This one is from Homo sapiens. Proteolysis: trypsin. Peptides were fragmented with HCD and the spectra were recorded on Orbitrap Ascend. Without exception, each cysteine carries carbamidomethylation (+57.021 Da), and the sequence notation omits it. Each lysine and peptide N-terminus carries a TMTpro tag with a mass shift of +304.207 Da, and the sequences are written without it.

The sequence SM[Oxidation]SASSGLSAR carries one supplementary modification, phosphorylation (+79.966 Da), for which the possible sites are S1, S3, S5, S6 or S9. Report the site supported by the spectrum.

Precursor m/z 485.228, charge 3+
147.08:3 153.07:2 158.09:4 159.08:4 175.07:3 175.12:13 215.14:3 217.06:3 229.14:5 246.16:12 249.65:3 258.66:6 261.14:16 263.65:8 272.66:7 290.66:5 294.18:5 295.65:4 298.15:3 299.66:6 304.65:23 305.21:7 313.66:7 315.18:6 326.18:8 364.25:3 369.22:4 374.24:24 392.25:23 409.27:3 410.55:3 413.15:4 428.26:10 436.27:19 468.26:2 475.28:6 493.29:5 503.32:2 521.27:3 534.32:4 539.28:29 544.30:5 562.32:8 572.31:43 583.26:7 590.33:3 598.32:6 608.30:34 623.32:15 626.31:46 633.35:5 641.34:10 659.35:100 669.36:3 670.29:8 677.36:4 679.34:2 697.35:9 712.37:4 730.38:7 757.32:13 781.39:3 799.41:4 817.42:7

On the basis of y3+ at 413.15 and y5+ at 583.26, the site that fits is S9, not S6. ion(s): y3+ at 413.15, y5+ at 583.26 and y6+ at 670.29 | fits: S9 | does not fit: S5. S9, not S3, is consistent with b3+ at 626.31, b4+ at 697.35 and y7+ at 757.32. The site turns out to be S9: SM[Oxidation]SASSGLS[Phospho]AR.

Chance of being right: 99%
Peak labels: 147.08 (internal-SS-CO), 158.09 (y1-NH3+), 159.08 (internal-SA), 175.07 (internal-SS), 175.12 (y1+), 246.16 (y2+), 305.21 (intact tag), 315.18 (y3-H3PO4+), 364.25 (a1+), 392.25 (b1+), 413.15 (y3+), 428.26 (y4-H3PO4+), 475.28 (b2-CH4SO+), 521.27 (b2-H2O+), 539.28 (b2+), 562.32 (b3-CH4SO+), 572.31 (y6-H3PO4+), 583.26 (y5+), 598.32 (a3+), 608.30 (b3-H2O+), 626.31 (b3+), 633.35 (b4-CH4SO+), 659.35 (y7-H3PO4+), 669.36 (a4+), 670.29 (y6+), 679.34 (b4-H2O+), 697.35 (b4+), 730.38 (y8-H3PO4+), 757.32 (y7+), 817.42 (y9-H3PO4+)